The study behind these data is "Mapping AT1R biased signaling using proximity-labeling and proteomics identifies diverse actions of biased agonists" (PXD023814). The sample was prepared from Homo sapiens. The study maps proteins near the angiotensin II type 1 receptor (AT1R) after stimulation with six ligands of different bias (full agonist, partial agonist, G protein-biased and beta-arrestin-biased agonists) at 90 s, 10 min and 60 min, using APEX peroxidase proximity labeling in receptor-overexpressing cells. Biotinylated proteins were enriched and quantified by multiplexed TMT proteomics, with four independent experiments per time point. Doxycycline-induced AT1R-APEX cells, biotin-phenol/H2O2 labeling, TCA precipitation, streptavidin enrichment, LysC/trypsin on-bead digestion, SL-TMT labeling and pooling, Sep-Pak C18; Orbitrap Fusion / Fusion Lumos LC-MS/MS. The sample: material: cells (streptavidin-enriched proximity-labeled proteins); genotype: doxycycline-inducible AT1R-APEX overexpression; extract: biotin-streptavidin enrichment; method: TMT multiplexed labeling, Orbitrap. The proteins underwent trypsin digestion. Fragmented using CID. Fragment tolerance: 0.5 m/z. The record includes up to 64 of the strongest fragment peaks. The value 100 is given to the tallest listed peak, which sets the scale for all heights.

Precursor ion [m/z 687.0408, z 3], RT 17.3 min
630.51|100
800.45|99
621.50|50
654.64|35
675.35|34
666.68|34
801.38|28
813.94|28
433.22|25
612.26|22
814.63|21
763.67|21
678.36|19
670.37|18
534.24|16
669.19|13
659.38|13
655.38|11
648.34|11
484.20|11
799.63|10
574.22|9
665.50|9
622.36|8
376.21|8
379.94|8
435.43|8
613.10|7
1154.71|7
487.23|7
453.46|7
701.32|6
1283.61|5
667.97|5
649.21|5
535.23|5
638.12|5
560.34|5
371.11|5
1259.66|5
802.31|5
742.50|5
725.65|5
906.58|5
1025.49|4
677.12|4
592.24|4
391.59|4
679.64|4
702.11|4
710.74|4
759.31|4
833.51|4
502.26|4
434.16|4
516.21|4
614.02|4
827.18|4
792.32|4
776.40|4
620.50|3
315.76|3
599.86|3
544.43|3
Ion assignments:
y1 +K(tmt) 376.21
y2 +G 433.22
y3 +T 534.24
y4 +N 648.34
y5 +Q 776.40
y10 1259.66
y10²⁺ 630.51
b4 701.32
b5 +V 800.45
b8 +PGA 1025.49
b9 +E 1154.71
b10 +E 1283.61
b12²⁺ +QN 763.67
b13²⁺ +T 813.94
y3-H2O 516.21
y10-H2O²⁺ 621.50
y2 iso1 434.16
y3 iso1 535.23
y4 iso1 649.21
b5 iso1 801.38
Proposed sequence: (tmt)-LEQTVPGAEEQNTGK(tmt)
Posterior probability: 99%
Mods: a TMT 6/10/11-plex tag on the N-terminus and a TMT 6/10/11-plex tag on K15
Matched intensity: 52%
Cleavages seen: 9 of 14
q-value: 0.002
From protein: Phosphatase and actin regulator 2 (PHACTR2, O75167)
Protein positions: 305-319
Organism: Homo sapiens
Measured neutral mass: 2058.101 Da